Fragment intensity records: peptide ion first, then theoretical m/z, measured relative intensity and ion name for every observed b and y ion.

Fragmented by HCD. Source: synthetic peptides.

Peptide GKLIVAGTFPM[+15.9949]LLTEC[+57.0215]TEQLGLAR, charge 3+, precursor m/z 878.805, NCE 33
175.1190 [363] = y1
186.1237 [258] = b2
246.1561 [320] = y2
299.2078 [217] = b3
359.2401 [157] = y3
412.2918 [168] = b4
416.2616 [802] = y4
511.3603 [214] = b5
529.3456 [410] = y5
566.3152 [129] = b11²⁺
582.3973 [178] = b6
657.4042 [364] = y6
740.4665 [87] = b8
786.4468 [286] = y7
874.4395 [130] = y15²⁺
874.4597 [130] = b16²⁺
887.4945 [712] = y8
1047.5251 [676] = y9
1131.6230 [222] = b11
1176.5677 [470] = y10
1244.7072 [149] = b12
1277.6155 [1000] = y11
1390.6995 [215] = y12
1503.7836 [98] = y13

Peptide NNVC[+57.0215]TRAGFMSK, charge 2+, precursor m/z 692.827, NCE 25
147.1128 [655] = y1
229.0931 [522] = b2
234.1448 [785] = y2
328.1616 [438] = b3
578.7837 [259] = y10²⁺
635.8052 [393] = y11²⁺
640.3123 [251] = y6
897.4611 [388] = y8
1057.4917 [1000] = y9
1151.5084 [799] = b10
1156.5602 [444] = y10
1238.5405 [402] = b11

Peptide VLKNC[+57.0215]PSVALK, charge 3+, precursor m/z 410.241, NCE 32
147.1128 [938] = y1
213.1598 [233] = b2
215.6548 [12] = y4²⁺
228.1525 [4] = b4²⁺
260.1969 [604] = y2
307.6972 [165] = y6²⁺
308.1678 [25] = b5²⁺
331.2340 [727] = y3
341.2547 [24] = b3
356.6942 [13] = b6²⁺
387.7126 [32] = y7²⁺
400.2102 [41] = b7²⁺
430.3024 [419] = y4
444.7340 [14] = y8²⁺
455.2976 [105] = b4
508.7815 [818] = y9²⁺
517.3344 [427] = y5
565.3235 [306] = y10²⁺
614.3872 [1000] = y6
774.4178 [321] = y7
799.4131 [47] = b7
888.4608 [797] = y8
969.5186 [6] = b9
1016.5557 [26] = y9

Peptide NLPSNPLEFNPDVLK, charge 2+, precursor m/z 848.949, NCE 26
147.1128 [25] = y1
228.1343 [84] = b2
260.1969 [41] = y2
325.1870 [30] = b3
359.2653 [15] = y3
412.2191 [9] = b4
474.2922 [2] = y4
481.2531 [8] = y8²⁺
526.2620 [24] = b5
571.3450 [63] = y5
586.3215 [38] = y10²⁺
623.3148 [5] = b6
643.3430 [45] = y11²⁺
685.3879 [54] = y6
686.8590 [5] = y12²⁺
735.3854 [1000] = y13²⁺
736.3988 [78] = b7
791.9274 [37] = y14²⁺
832.4564 [91] = y7
865.4414 [10] = b8
961.4989 [53] = y8
1074.5830 [23] = y9
1126.5527 [12] = b10
1171.6357 [284] = y10
1285.6787 [32] = y11
1372.7107 [25] = y12
1469.7634 [132] = y13